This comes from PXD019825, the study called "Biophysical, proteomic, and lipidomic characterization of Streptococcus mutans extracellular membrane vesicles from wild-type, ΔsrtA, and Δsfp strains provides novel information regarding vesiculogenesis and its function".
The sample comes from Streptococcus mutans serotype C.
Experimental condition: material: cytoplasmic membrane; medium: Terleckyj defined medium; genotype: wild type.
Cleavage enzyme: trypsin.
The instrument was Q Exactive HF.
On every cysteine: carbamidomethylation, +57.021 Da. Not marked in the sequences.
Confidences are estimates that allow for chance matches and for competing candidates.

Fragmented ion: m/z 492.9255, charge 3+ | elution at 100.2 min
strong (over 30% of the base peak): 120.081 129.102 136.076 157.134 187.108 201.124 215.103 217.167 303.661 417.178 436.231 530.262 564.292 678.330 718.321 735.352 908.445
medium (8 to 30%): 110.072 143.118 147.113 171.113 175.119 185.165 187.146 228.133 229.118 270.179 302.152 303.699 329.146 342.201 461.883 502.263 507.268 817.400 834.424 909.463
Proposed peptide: LDIMGIVGNGANFR
Assignment confidence: 99%
Runners-up: n/a
Modified residues: none
Chemical formula: C64H105N19O19S
Share of listed intensity explained: 54%
Neutral mass: 1475.755 Da
Order not shown by the fragments: L1-D2, M4-G5, N12-F13
Peaks accounted for:
- 120.081: immonium F
- 143.118: GI-CO internal
- 171.113: GI internal
- 175.119: y1+
- 201.124: a2+
- 229.118: b2+
- 270.179: GIV internal
- 302.152: IMG internal
- 342.201: b3+
- 417.178: DIMG internal
- 436.231: y3+
- 507.268: y4+
- 530.262: b5+
- 564.292: y5+
- 678.330: y6+
- 718.321: y7-NH3+
- 735.352: y7+
- 817.400: y8-NH3+
- 834.424: y8+